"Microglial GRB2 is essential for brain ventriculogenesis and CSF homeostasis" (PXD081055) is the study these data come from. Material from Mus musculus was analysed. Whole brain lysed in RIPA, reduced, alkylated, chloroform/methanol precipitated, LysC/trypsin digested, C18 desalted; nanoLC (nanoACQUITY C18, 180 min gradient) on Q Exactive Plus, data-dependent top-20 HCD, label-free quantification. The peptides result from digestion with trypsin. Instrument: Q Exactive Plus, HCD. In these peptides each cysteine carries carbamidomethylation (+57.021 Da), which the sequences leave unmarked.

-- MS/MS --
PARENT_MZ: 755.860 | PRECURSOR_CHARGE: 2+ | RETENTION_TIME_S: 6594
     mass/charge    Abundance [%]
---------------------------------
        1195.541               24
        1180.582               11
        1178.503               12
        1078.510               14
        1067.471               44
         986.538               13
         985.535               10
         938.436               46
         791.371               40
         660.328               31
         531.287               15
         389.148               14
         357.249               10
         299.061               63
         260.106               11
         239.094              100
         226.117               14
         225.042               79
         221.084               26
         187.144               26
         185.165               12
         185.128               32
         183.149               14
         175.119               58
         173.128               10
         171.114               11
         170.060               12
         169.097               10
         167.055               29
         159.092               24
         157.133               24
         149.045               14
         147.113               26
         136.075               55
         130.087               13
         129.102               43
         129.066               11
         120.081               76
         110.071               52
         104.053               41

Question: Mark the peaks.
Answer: {"175.119": "y1 +R", "531.287": "y4 +INE", "660.328": "y5 +E", "791.371": "y6 +M", "938.436": "y7 +F", "1067.471": "y8 +E", "1195.541": "y9 +Q", "185.128": "b2 +LA", "1178.503": "y9-NH3", "157.133": "a2", "389.148": "int(MQE)", "104.053": "imm. M", "120.081": "imm. F"}

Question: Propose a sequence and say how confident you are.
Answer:
1) LAMQEFMEINER (confidence 90%)

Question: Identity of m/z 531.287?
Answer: Peak at m/z 531.287, assigned y4: the last 4 residues (INER), charge 1+.

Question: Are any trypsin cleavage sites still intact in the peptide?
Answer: No missed cleavages.